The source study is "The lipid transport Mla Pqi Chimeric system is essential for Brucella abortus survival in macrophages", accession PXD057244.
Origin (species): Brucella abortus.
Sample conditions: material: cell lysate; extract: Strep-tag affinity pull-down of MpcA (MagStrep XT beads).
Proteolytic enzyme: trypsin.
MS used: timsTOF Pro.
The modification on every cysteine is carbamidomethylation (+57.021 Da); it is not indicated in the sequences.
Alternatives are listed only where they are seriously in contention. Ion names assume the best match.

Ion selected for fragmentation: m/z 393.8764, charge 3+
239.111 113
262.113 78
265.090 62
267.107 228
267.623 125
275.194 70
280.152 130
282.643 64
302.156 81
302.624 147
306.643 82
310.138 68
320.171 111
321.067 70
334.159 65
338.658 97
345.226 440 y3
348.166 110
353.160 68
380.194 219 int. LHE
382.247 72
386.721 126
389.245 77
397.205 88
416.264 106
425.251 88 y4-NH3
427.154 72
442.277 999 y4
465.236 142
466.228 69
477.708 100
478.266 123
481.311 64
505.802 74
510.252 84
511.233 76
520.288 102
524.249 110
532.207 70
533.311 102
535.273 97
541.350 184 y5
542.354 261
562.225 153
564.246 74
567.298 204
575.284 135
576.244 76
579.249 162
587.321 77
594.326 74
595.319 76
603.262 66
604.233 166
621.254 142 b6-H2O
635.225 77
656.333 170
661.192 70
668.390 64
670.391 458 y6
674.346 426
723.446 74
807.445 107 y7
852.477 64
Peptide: DGSLHEVPAVR
Estimated probability: 99%
Modified residues: none
Molecular formula: C50H82N16O17
Calculated monoisotopic mass: 1178.6044 Da
Error: +2.5 ppm
Intensity explained: 31%
Bond coverage: 5 of 10
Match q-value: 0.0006
Source protein: Hypothetical fatty oxidation complex, beta subunit (BruAb2_0438, Q578S2)
Location: 20-30
Taxon: Brucella abortus
Precursor neutral mass: 1178.607 Da
Order not fixed by the main ion series: D1-L4, A9-R11